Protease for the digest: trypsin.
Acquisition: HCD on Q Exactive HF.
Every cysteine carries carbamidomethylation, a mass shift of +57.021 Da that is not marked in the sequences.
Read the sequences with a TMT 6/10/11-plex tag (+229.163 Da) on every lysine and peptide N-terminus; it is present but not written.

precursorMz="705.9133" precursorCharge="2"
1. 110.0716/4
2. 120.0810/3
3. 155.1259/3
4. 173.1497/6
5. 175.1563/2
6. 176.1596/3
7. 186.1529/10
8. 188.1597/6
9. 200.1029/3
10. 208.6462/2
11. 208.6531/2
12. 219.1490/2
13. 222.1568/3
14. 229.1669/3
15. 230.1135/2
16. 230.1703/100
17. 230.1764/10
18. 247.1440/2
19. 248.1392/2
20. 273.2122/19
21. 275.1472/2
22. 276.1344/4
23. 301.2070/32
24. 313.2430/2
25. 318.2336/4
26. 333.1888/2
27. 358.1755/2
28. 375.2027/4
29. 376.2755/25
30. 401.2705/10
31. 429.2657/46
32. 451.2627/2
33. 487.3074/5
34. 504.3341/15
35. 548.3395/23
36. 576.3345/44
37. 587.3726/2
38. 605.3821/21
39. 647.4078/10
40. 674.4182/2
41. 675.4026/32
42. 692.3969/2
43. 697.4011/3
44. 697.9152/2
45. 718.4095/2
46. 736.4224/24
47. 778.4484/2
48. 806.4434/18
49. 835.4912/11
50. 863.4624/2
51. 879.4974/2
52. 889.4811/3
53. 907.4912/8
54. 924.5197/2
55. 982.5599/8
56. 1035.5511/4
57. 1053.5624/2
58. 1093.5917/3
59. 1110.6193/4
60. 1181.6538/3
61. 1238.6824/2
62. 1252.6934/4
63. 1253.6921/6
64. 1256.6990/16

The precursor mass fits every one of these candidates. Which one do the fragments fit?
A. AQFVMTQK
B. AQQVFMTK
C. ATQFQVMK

A, which is AQFVMTQK.

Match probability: 99%
Peak annotations: imm(F) (120.0810); internal-FV-CO (219.1490); internal-TQ (230.1135); intact tag (230.1703); internal-FV (247.1440); internal-QF-CO (248.1392); a1 (273.2122); internal-QF (276.1344); b1 (301.2070); internal-QFV (375.2027); y1 (376.2755); a2 (401.2705); b2 (429.2657); y2-NH3 (487.3074); y2 (504.3341); a3 (548.3395); b3 (576.3345); y3-H2O (587.3726); y3 (605.3821); a4 (647.4078); b4 (675.4026); parent-NH3^2+ (697.4011); y4-H2O (718.4095); y4 (736.4224); a5 (778.4484); b5 (806.4434); y5 (835.4912); a6 (879.4974); b6-H2O (889.4811); b6 (907.4912); y6 (982.5599); b7 (1035.5511); y7-NH3 (1093.5917); y7 (1110.6193)